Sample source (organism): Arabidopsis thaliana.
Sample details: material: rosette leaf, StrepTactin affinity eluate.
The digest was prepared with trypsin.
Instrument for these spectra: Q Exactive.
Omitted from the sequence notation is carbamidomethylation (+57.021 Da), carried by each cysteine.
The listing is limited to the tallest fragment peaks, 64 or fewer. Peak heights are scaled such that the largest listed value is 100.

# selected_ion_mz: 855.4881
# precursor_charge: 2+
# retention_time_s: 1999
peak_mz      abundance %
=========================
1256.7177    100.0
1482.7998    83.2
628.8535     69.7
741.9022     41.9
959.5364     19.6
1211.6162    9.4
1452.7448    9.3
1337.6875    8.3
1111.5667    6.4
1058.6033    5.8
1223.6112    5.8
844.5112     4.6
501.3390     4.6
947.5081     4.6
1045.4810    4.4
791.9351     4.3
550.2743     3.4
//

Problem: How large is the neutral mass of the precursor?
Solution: Result 1708.962 Da; calc: (m/z − 1.00728) × 2.

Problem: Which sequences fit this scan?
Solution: KVPEPTVDETIQILK [0.99]

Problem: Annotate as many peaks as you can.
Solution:
y4	501.3390
y11++	628.8535
y13++	741.9022
y7	844.5112
y8	959.5364
y9	1058.6033
b12	1337.6875
y13	1482.7998